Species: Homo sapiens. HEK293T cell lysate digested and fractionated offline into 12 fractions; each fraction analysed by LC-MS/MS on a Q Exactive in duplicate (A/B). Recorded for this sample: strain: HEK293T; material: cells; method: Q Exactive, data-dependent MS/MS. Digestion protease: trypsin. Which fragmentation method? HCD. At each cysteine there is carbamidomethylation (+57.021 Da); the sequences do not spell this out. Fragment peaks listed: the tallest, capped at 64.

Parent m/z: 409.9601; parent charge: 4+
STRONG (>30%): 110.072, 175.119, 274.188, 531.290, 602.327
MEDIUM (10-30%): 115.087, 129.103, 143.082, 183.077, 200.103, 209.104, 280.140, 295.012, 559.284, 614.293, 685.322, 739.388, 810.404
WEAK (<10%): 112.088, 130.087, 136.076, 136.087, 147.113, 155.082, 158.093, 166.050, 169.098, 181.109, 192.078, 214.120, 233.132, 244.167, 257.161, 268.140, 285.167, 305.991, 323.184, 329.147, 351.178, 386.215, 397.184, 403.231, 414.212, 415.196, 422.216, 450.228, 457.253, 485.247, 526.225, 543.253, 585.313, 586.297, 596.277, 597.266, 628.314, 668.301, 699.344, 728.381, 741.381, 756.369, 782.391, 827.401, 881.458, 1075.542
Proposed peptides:
1) AQREEAAAAHAQEVR: 0.99
Elemental formula: C66H109N25O24
Monoisotopic mass: 1635.8077 Da
Share of listed intensity explained: 80%
Species: Homo sapiens
Annotated peaks: 175.119 y1 | 274.188 y2 | 403.231 y3 | 531.290 y4 | 602.327 y5 | 739.388 y6 | 881.458 y8 | 200.103 b2 | 485.247 b4 | 614.293 b5 | 685.322 b6 | 756.369 b7 | 827.401 b8 | 158.093 y1-NH3 | 257.161 y2-NH3 | 183.077 b2-NH3 | 596.277 b5-H2O | 597.266 b5-NH3 | 668.301 b6-NH3 | 457.253 a4 | 586.297 a5 | 115.087 int(AA-CO) | 143.082 int(AA) | 181.109 int(AH-CO) | 209.104 int(AH) | 214.120 int(AAA) | 280.140 int(AAH) | 285.167 int(QR) | 329.147 int(AQE) | 351.178 int(AAAH) | 397.184 int(REE-H2O) | 414.212 int(QRE) | 415.196 int(REE) | 543.253 int(QREE) | 110.072 imm H | 112.088 imm R-NH3